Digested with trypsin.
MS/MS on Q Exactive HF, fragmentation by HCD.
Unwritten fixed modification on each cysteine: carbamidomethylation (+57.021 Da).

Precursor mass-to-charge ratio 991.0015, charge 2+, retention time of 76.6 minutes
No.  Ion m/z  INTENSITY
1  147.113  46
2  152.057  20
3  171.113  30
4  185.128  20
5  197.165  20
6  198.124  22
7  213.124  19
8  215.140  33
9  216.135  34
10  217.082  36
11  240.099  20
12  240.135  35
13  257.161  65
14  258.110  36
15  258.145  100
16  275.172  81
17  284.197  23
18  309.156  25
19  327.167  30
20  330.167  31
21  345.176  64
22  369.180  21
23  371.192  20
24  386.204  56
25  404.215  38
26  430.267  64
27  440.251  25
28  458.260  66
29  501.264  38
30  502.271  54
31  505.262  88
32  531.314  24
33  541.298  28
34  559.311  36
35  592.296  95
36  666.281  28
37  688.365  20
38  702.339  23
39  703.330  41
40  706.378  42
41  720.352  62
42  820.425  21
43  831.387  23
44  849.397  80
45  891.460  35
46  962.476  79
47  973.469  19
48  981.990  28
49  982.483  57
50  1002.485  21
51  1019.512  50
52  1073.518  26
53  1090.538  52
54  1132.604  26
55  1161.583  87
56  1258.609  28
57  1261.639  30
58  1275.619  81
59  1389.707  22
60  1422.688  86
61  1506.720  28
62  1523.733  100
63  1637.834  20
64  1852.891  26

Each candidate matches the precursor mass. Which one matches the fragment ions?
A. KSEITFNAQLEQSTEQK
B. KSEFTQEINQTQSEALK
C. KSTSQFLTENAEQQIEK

The answer is A, KSEITFNAQLEQSTEQK. Per candidate, the matched b and y ions number 25 for A, 4 for B and 4 for C.

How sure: confident
Annotated peaks: y2-17 at 258.145; y13 at 1523.733; y5 at 592.296; y4 at 505.262; y10 at 1161.583; y12 at 1422.688; y2 at 275.172; y11 at 1275.619; y7 at 849.397; y8 at 962.476; b4 at 458.260; y2-18 at 257.161; b3 at 345.176; a4 at 430.267; y6 at 720.352; precursor-17^2 at 982.483; y3-18 at 386.204; y9 at 1090.538; b9 at 1019.512; y1 at 147.113; b6 at 706.378; y6-17 at 703.330; b9-18^2 at 501.264; y3 at 404.215; b5 at 559.311; int(SE) at 217.082; int(EQ) at 258.110; b8 at 891.460; b2 at 216.135; int(IT) at 215.140; int(SEI) at 330.167; b11 at 1261.639; b3-18 at 327.167; b5-18 at 541.298; y11-17 at 1258.609; y13-17 at 1506.720; precursor-18^2 at 981.990; y16 at 1852.891; b10 at 1132.604; y9-17 at 1073.518; b4-18 at 440.251; a5 at 531.314; y6-18 at 702.339; y7-18 at 831.387; b12 at 1389.707; b2-18 at 198.124; b7 at 820.425; b9-17 at 1002.485; b6-18 at 688.365; int(EQ-18) at 240.099; int(QLE) at 371.192